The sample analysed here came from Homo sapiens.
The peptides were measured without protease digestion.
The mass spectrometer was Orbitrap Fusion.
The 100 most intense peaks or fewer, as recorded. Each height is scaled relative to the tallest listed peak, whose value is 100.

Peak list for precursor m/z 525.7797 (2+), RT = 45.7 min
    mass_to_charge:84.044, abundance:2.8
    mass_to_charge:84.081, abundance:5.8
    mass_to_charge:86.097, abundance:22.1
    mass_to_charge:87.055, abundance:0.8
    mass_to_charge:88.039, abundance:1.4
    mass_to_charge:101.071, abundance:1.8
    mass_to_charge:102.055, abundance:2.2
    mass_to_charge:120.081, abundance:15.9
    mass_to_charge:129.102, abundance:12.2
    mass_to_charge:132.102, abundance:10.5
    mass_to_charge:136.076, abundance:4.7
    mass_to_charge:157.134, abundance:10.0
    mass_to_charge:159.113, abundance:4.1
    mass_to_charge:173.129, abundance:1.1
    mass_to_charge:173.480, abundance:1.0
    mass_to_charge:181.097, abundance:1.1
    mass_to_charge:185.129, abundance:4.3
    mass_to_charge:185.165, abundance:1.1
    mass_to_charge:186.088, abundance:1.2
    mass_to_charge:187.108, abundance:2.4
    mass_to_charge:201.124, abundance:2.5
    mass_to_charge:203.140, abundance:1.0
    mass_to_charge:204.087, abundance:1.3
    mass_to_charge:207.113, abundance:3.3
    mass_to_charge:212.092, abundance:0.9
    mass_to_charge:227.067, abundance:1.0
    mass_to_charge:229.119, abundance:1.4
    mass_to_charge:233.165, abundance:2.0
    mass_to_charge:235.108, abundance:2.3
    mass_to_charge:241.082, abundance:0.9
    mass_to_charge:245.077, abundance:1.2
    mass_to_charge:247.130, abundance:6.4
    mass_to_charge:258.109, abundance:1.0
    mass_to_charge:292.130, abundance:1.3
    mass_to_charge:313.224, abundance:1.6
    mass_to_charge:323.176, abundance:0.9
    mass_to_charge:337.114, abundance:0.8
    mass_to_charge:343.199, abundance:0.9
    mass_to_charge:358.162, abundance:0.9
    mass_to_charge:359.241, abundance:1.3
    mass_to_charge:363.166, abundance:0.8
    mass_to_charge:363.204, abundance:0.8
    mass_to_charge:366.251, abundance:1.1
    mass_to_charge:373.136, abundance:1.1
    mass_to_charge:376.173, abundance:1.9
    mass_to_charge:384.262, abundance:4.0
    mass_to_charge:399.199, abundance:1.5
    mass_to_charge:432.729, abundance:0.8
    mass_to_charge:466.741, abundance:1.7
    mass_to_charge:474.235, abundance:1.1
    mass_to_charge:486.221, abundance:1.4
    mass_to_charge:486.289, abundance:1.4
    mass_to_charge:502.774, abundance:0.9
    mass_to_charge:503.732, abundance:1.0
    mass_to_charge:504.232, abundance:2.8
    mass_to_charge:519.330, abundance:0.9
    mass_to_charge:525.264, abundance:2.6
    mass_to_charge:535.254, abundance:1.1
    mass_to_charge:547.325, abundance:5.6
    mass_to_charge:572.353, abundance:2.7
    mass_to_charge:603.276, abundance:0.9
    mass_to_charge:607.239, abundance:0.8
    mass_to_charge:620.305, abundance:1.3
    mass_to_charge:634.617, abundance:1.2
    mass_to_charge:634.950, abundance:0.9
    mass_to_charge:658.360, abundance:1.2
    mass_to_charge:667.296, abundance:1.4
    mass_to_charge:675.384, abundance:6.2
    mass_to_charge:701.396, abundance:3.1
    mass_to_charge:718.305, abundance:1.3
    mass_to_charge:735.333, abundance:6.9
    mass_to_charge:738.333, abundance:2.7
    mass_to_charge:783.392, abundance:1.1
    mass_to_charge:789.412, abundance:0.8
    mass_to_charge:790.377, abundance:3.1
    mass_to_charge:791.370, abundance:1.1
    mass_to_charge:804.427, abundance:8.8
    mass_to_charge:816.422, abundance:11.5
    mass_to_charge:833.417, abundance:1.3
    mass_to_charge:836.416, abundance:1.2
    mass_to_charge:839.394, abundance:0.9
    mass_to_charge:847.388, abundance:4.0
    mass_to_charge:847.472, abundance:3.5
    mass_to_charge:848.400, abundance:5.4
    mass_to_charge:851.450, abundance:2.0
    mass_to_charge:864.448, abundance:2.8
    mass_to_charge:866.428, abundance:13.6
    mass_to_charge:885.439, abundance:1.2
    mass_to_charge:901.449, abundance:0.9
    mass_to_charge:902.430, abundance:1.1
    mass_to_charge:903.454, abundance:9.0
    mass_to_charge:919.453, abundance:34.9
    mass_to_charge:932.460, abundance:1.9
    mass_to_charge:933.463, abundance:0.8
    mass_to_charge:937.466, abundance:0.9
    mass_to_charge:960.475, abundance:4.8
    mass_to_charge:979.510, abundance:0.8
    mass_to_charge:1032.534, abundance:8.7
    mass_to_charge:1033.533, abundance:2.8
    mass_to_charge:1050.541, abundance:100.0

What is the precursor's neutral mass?
The m/z less the proton mass (1.00728), all multiplied by 2, is 1049.545 Da.

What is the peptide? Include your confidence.
ALKAYQEDL [confident, 99%]

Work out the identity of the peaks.
84.044	imm(E-H2O)
84.081	imm(K-NH3)
86.097	imm(L/I)
88.039	imm(D)
101.071	imm(Q)
102.055	imm(E)
132.102	y1
136.076	imm(Y)
157.134	a2
185.129	b2
229.119	y2-H2O
247.130	y2
313.224	b3
358.162	y3-H2O
363.166	internal AYQ
363.204	internal KAY
366.251	b4-H2O
373.136	internal QED
376.173	y3
384.262	b4
486.221	y4-H2O
504.232	y4
519.330	a5
547.325	b5
658.360	b6-NH3
667.296	y5
675.384	b6
738.333	y6
804.427	b7
866.428	y7
901.449	b8-H2O
902.430	b8-NH3
919.453	b8
979.510	y8

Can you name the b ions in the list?
b2, b3, b4, b5, b6, b7 and b8.

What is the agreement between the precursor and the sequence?
We calculate m/z 525.7769, so the error is +5.3 ppm.